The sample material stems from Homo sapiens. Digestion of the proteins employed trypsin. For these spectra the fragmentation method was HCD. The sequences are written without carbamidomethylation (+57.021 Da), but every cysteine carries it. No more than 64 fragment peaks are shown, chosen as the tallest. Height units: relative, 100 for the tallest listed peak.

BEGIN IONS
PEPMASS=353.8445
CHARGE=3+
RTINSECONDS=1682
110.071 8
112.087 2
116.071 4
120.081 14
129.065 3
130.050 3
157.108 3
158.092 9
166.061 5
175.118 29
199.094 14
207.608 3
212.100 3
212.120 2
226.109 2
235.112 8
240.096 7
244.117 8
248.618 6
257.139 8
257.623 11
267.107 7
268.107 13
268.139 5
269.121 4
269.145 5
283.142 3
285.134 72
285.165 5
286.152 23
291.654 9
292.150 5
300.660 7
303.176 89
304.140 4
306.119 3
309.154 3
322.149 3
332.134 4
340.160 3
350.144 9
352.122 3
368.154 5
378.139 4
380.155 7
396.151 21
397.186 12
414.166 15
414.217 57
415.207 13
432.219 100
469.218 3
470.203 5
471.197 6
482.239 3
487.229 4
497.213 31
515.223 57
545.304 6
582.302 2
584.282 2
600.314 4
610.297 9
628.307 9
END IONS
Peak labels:
175.118: y1 +R
303.176: y2 +Q
432.219: y3 +E
545.304: y4 +L
285.134: b2 +FH
515.223: b4 +ET
628.307: b5 +L
157.108: y1-18
158.092: y1-17
285.165: y2-18
286.152: y2-17
207.608: y3-18(2+)
497.213: b4-18
610.297: b5-18
257.139: a2
487.229: a4
600.314: a5
267.107: int HE
350.144: int HET-18
368.154: int HET
110.071: imm H
112.087: imm R-17
120.081: imm F
Peptide call: FHETLEQR [99%]
Molecular formula: C46H70N14O15 | Calculated monoisotopic mass: 1058.5145 Da | Error: -2.7 ppm | Matched intensity: 63% | From protein: HAUS augmin-like complex subunit 4 (HAUS4, Q9H6D7) | Location: 111-118 | Species: Homo sapiens | Measured neutral mass: 1058.512 Da | Order not shown by the fragments: F1-H2, E3-T4